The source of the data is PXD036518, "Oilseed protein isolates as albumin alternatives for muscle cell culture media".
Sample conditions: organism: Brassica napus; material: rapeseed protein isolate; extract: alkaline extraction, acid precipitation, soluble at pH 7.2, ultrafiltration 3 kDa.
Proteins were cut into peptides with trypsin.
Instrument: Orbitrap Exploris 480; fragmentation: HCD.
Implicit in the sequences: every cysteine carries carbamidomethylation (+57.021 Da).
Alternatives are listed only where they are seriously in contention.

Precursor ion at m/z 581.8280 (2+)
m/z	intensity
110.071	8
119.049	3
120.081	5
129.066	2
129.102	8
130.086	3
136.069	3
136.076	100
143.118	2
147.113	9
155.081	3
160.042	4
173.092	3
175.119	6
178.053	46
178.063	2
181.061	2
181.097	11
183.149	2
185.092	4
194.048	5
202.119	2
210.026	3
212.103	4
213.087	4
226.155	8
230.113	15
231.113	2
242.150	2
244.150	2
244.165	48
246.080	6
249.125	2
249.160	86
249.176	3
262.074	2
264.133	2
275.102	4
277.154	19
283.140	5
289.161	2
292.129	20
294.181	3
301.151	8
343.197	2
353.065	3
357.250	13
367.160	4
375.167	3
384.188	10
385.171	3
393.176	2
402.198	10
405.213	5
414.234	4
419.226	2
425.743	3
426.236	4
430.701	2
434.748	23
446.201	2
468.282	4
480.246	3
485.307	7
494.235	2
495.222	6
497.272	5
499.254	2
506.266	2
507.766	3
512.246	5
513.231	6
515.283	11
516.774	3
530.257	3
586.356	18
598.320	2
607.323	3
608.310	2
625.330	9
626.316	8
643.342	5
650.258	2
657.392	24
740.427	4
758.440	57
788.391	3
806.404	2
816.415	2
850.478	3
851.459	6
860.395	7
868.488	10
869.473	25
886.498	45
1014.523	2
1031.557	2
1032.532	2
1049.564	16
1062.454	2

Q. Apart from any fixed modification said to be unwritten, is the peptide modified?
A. No, nothing to report.

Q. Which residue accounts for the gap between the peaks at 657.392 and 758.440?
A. The spacing of 101.048 matches threonine (T), whose residue mass is 101.048.

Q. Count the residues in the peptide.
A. Length: 10 residues.

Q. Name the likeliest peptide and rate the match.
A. IYQTATQLPK
Estimated confidence: 99%
Also possible: none found

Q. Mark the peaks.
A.
129.102  y1-18
130.086  y1-17
136.076  Y immonium
147.113  y1
155.081  internal-TA-18
173.092  internal-TA
202.119  internal-QT-28
212.103  internal-QT-18
226.155  y2-18
230.113  internal-QT
242.150  internal-QL
244.165  y2
249.160  a2
264.133  internal-YQ-28
277.154  b2
283.140  internal-QTA-18
292.129  internal-YQ
301.151  internal-QTA
343.197  internal-TQL
357.250  y3
375.167  internal-YQT-18
393.176  internal-YQT
402.198  internal-QTAT
405.213  b3
414.234  internal-ATQL
434.748  y8-18(2+)
468.282  y4-17
485.307  y4
506.266  b4
516.774  y9-17(2+)
586.356  y5
657.392  y6
740.427  y7-18
758.440  y7
788.391  b7-18
806.404  b7
868.488  y8-18
869.473  y8-17
886.498  y8
1031.557  y9-18
1032.532  y9-17
1049.564  y9

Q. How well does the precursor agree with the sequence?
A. With a calculated m/z of 581.8270, the error comes to +1.8 ppm.